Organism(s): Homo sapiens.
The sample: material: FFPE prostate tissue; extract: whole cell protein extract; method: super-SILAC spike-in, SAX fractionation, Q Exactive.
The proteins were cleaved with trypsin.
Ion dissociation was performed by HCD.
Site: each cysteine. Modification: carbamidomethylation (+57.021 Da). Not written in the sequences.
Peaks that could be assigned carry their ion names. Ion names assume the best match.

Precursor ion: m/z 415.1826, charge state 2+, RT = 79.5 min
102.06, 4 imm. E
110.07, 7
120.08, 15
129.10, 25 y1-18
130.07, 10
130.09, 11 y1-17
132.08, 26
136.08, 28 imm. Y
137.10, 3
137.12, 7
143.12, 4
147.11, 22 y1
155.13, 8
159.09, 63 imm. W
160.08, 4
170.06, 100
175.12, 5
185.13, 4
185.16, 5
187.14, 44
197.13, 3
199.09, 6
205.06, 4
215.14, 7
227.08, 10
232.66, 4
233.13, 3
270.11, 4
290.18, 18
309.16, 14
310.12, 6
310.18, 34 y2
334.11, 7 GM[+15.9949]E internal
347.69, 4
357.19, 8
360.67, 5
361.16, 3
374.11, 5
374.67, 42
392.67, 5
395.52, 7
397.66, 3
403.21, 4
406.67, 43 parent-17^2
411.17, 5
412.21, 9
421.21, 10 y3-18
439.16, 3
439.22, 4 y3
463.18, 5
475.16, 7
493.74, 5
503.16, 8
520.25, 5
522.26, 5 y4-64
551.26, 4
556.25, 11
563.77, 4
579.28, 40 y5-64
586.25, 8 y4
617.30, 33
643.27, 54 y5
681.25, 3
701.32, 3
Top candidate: WGM[+15.9949]EYK (confident, 99%)
PTMs: oxidation on M3
Molecular formula: C38H52N8O11S
Source protein: Small nuclear ribonucleoprotein F (SNRPF, P62306)
Protein's organism: Homo sapiens
Measured neutral mass: 828.351 Da